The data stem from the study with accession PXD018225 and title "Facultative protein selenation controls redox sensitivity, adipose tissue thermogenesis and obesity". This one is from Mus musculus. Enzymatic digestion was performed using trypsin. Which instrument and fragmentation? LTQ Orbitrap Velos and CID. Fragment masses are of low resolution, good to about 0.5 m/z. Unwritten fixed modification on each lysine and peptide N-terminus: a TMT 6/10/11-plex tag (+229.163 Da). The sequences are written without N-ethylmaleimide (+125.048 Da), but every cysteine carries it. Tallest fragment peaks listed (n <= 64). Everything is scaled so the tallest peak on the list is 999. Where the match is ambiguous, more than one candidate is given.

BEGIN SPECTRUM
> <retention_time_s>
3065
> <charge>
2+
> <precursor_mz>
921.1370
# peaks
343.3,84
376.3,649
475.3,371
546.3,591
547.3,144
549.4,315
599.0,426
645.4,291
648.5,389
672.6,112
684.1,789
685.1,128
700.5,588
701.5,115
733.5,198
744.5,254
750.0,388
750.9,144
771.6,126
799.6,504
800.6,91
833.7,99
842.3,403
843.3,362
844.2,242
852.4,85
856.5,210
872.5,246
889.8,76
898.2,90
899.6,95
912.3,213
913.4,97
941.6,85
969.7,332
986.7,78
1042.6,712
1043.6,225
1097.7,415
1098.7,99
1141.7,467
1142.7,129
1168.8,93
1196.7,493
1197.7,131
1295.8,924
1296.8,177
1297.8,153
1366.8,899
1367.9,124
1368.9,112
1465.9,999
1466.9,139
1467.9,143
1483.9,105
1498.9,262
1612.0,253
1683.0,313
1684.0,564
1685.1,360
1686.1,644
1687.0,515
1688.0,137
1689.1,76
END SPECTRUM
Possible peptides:
- LKVGLQVVAVK [99%]
Mods: only the fixed ones | Molecular formula: C78[13C]12H160N17[15N]3O19 | Monoisotopic mass: 1840.2482 Da | Precursor error: +6.1 ppm | Share of listed intensity explained: 72% | Source protein: 60 kDa heat shock protein, mitochondrial (Hspd1, P63038) | Position in protein: 291-301 | Organism: Mus musculus
Matched peaks:
343.3 → b1
376.3 → y1
475.3 → y2
546.3 → y3
547.3 → y3 13C
549.4 → b6++
599.0 → b7++
645.4 → y4
648.5 → b8++
672.6 → a2
684.1 → b9++
700.5 → b2
701.5 → b2 13C
733.5 → b10++
744.5 → y5
750.0 → y10++
771.6 → a3
799.6 → b3
800.6 → b3 13C
856.5 → b4
872.5 → y6
912.3 → precursor-H2O++
941.6 → a5
969.7 → b5
1042.6 → y8
1043.6 → y8 13C
1097.7 → b6
1098.7 → b6 13C
1141.7 → y9
1142.7 → y9 13C
1168.8 → a7
1196.7 → b7
1197.7 → b7 13C
1295.8 → b8
1296.8 → b8 13C
1366.8 → b9
1367.9 → b9 13C
1465.9 → b10
1466.9 → b10 13C
1498.9 → y10